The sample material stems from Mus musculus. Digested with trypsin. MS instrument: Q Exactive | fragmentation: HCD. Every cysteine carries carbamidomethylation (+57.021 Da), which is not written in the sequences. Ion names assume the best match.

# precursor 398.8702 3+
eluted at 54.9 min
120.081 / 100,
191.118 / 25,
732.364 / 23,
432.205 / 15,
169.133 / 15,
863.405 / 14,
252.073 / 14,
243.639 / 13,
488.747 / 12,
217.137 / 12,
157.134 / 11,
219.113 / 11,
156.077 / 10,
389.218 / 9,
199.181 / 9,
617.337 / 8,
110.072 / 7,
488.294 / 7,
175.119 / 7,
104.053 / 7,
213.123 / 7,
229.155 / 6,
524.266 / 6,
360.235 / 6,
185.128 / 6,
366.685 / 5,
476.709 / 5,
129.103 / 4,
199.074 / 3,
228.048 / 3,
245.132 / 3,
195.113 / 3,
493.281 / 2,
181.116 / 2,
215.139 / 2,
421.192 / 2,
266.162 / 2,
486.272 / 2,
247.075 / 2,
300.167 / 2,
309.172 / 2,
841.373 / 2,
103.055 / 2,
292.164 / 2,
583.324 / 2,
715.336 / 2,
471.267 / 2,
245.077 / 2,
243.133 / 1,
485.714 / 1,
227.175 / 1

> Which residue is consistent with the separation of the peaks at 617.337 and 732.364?
The peaks are 115.027 apart, matching aspartate (D) with residue mass 115.027.

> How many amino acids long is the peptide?
10 residues long.

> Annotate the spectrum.
- 175.119: y1
- 360.235: y3
- 488.294: y4
- 617.337: y5
- 309.172: y5^2
- 732.364: y6
- 366.685: y6^2
- 863.405: y7
- 432.205: y7^2
- 488.747: y8^2
- 524.266: y9^2
- 219.113: b2
- 471.267: y4-NH3
- 300.167: y5-H2O^2
- 715.336: y6-NH3
- 191.118: a2
- 157.134: int. AL-CO
- 185.128: int. AL
- 217.137: int. LM-CO
- 245.077: int. DE
- 245.132: int. LM
- 247.075: int. MD
- 104.053: imm M
- 120.081: imm F

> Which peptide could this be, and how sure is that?
FALMDEQGKR
Reliability: near certain, 99%
Other possibilities: none

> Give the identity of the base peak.
m/z 120.081 = imm F; the immonium ion of phenylalanine.

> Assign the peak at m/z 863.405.
For m/z 863.405, the assignment is y7: the last 7 residues (MDEQGKR), charge 1+.

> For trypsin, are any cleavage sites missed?
Missed sites: 1, after K9.